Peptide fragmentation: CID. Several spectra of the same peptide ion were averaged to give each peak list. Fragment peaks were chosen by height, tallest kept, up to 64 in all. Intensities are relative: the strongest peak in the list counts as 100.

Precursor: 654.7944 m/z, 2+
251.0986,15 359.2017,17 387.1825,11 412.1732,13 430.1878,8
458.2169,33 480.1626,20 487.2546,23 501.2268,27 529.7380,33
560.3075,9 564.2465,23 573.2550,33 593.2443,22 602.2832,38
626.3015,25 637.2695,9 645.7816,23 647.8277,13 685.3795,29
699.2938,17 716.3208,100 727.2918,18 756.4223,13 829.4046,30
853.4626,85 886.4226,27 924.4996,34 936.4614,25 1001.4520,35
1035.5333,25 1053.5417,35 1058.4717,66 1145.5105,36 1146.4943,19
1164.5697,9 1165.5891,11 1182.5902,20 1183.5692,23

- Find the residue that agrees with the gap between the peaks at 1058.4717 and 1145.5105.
  It works out to 87.0388, which fits serine (S) (residue mass 87.0320).

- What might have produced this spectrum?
  #1 YSGN[Deamidated]GINDQSPR, 0.99

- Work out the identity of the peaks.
  359.2017 -> y3, 487.2546 -> y4, 602.2832 -> y5, 716.3208 -> y6, 829.4046 -> y7, 886.4226 -> y8, 1001.4520 -> y9, 501.2268 -> y9(2+), 1058.4717 -> y10, 529.7380 -> y10(2+), 1145.5105 -> y11, 573.2550 -> y11(2+), 251.0986 -> b2, 480.1626 -> b5, 593.2443 -> b6, 699.2938 -> y6-17, 564.2465 -> y11-18(2+), 645.7816 -> precursor-18(2+)